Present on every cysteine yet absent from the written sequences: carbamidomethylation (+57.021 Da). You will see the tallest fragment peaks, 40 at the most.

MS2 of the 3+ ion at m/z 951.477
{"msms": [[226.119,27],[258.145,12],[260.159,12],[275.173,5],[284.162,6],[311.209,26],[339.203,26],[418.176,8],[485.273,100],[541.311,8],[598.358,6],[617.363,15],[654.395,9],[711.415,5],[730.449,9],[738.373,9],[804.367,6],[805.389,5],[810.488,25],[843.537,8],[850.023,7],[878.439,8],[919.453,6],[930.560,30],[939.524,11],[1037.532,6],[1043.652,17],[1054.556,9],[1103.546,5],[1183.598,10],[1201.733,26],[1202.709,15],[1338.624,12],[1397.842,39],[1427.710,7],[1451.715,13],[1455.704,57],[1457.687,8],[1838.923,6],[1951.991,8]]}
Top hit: SAVCPAFALWDGELLTHSGLEIPAGLQ
P(correct): 90%
Competing matches: none found
Modifications: only the fixed ones
Elemental formula: C129H198N32O39S
Explained intensity: 32%
Backbone bonds with an ion: 7 of 26
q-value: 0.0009
Protein's organism: Danio rerio
Order not fixed by the main ion series: S1-V3, P5-A8, L9-W10, D11-E21, P23-G25, L26-Q27
Identified fragments: 485.27 = y_5; 226.12 = internal PAG; 339.20 = internal IPAG; 260.16 = y_2; 258.15 = b_3; 418.18 = b_4; 804.37 = b_8; 598.36 = y_6; 1103.55 = b_10

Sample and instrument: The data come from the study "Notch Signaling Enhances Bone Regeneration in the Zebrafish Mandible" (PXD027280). Material from Danio rerio was analysed. The sample: material: regenerating mandible tissue. Proteins were digested with trypsin. For these measurements the instrument was Q Exactive HF. Processing: isotope clusters collapsed and converted to charge 1; other peaks left as measured.